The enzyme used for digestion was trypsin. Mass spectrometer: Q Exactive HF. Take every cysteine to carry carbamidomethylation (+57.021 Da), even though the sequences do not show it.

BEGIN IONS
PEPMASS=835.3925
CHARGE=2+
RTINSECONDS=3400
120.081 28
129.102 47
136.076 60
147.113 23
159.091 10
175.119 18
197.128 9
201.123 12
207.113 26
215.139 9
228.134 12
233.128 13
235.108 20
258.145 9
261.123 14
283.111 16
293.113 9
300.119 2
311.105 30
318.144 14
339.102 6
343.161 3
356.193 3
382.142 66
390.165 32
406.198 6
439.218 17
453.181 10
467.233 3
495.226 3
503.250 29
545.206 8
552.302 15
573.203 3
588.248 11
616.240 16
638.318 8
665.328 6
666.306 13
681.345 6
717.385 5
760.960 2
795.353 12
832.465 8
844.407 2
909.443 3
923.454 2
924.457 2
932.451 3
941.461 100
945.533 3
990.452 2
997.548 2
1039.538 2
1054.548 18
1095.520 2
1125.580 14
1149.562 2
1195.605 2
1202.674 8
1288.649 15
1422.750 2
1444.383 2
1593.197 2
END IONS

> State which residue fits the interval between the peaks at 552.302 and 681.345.
Peak-to-peak difference 129.043; matches glutamate (E), residue mass 129.043.

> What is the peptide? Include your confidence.
AYM[+15.9949]YAIPYELYEK, near certain, 99%

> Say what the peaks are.
| m/z | ion |
|---|---|
| 129.102 | y1-H2O |
| 136.076 | Y immonium |
| 147.113 | y1 |
| 207.113 | a2 |
| 233.128 | internal-PY-CO |
| 235.108 | b2 |
| 258.145 | y2-H2O |
| 261.123 | internal-PY |
| 283.111 | internal-YM[+15.9949]-CO |
| 293.113 | internal-YE |
| 311.105 | internal-YM[+15.9949] |
| 318.144 | b3-CH4SO |
| 382.142 | b3 |
| 390.165 | internal-PYE |
| 406.198 | internal-YEL |
| 439.218 | y3 |
| 495.226 | internal-M[+15.9949]YAI |
| 503.250 | internal-IPYE |
| 545.206 | b4 |
| 552.302 | y4 |
| 588.248 | a5 |
| 616.240 | b5 |
| 665.328 | b6-CH4SO |
| 681.345 | y5 |
| 795.353 | internal-PYELYE |
| 844.407 | y6 |
| 923.454 | y7-H2O |
| 924.457 | y7-H2O M+1 |
| 941.461 | y7 |
| 1054.548 | y8 |
| 1125.580 | y9 |
| 1288.649 | y10 |

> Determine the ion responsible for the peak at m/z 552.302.
m/z 552.302 represents y4, namely the last 4 residues (LYEK), charge 1+.

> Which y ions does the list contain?
y1, y3, y4, y5, y6, y7, y8, y9 and y10.

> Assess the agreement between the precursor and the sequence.
By calculation the m/z is 835.3946, which means an error of -2.5 ppm.

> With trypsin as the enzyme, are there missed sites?
Count: 0.